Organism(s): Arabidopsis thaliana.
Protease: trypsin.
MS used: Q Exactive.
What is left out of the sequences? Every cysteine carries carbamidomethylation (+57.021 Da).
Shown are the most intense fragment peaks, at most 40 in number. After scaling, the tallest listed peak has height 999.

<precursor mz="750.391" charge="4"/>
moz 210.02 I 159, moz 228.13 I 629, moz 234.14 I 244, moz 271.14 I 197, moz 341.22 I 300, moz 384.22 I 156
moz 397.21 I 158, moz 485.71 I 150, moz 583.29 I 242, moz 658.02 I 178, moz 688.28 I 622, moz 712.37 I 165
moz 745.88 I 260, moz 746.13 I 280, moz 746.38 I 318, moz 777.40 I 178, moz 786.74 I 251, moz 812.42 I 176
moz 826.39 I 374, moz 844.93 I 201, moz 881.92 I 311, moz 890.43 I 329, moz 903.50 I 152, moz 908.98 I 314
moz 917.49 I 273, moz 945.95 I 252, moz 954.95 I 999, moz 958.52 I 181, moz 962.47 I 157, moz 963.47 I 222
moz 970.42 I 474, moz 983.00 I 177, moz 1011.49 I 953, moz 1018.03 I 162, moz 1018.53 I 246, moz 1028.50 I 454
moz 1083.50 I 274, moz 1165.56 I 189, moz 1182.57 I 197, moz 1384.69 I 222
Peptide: SREEGEPGQIVKIEAPIHSSNVMLYSK
How sure: 90%
PTMs: none
Formula: C130H212N36O43S
Intensity explained: 57%
Neutral mass: 2997.535 Da
Ion assignments:
y2	234.14
int(QIV)	341.22
y3	397.21
b9²⁺	485.71
y10²⁺	583.29
b6	688.28
b13²⁺	712.37
precursor-H2O⁴⁺	745.88
precursor-NH3⁴⁺	746.13
precursor-NH3⁴⁺+i	746.38
b22³⁺	786.74
b15²⁺	812.42
y15²⁺	844.93
y16²⁺	908.98
b17²⁺	917.49
y17²⁺	958.52
b9	970.42
y9-NH3	1011.49
y9	1028.50
b10	1083.50
y10	1165.56
b11	1182.57